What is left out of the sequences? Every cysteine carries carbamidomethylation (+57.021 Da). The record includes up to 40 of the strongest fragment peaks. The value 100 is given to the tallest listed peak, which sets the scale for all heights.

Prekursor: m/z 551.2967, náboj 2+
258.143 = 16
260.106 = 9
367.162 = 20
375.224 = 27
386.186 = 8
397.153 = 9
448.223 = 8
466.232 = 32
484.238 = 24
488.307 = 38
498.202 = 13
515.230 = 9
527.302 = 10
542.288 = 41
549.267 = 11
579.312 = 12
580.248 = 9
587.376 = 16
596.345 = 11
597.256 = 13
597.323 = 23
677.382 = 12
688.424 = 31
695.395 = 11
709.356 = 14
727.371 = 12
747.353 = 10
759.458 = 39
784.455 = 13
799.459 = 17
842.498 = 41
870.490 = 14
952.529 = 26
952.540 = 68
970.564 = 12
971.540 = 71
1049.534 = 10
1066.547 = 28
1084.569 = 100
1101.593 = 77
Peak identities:
- y3, 375.224
- y4, 488.307
- b6, 727.371
- y2-18, 258.143
- b5-17, 597.256
- b6-18, 709.356
- precursor-18(2+), 542.288
- precursor, 1101.593
Rank 1: RNLDDLVEK, 0.90
Formula: C46H80N14O17 | Calculated mass: 1100.5826 Da | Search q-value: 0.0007 | Protein match: Colicin V production protein CvpA (CCNA_01731, A0A0H3CA62) | Taxon: Caulobacter vibrioides | Precursor neutral mass: 1100.579 Da | Residues whose order the peaks leave open: R1-D5, V7-K9

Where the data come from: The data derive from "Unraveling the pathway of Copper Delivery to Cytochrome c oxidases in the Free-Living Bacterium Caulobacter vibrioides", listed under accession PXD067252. The sample material stems from Caulobacter vibrioides NA1000. Experimental condition: strain: NA1000; material: whole cells. enzyme=trypsin. Measurements were performed with timsTOF Pro as the instrument.